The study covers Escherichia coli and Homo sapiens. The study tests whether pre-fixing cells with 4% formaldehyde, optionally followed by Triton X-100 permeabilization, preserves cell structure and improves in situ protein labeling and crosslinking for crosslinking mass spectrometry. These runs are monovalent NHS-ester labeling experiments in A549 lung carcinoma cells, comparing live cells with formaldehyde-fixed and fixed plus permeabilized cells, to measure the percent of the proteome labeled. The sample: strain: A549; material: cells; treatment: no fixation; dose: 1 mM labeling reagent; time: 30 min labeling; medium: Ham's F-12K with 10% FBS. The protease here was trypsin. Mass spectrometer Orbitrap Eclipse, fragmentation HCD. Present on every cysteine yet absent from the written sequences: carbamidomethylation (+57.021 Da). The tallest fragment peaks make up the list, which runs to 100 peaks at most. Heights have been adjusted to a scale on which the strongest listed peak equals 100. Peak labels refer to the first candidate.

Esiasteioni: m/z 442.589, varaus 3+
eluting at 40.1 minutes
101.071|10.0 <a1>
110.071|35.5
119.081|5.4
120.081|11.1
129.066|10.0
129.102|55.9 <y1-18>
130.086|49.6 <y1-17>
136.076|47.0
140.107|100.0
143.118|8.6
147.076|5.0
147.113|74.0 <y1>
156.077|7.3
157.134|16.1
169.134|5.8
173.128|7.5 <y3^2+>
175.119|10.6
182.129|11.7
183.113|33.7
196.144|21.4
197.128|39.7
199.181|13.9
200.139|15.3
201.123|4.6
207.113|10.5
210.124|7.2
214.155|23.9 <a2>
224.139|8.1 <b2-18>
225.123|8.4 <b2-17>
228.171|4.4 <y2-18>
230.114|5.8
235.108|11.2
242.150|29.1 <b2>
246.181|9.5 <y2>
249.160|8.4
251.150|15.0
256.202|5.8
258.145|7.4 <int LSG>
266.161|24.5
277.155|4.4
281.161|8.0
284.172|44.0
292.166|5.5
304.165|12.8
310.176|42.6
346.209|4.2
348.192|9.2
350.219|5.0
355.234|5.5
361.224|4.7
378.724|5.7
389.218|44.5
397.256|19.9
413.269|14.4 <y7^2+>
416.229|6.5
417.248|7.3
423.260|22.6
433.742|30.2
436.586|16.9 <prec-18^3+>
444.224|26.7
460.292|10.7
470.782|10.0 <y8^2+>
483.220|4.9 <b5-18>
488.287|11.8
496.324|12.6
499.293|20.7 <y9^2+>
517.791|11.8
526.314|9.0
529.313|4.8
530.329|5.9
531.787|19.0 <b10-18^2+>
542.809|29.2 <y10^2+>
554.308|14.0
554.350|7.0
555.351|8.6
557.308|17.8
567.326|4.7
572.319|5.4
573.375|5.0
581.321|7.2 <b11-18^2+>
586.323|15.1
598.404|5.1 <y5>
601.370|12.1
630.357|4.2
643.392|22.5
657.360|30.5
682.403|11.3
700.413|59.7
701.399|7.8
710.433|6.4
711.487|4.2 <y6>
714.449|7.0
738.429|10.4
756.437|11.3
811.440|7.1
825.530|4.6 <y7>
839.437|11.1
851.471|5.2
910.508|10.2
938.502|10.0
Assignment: QLSGN(+0.98)NIRPVVK
P(correct): 0.99
Runners-up: none in contention
Mods: deamidation on N5; Chemical formula: C57H100N18O18; Calculated monoisotopic mass: 1324.7463 Da; Share of listed intensity explained: 27%; Bonds covered: 9 of 11; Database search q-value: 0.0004; Source protein: Myoferlin (MYOF, Q9NZM1); Protein positions: 210-221; Order not shown by the fragments: Q1-L2, R8-P9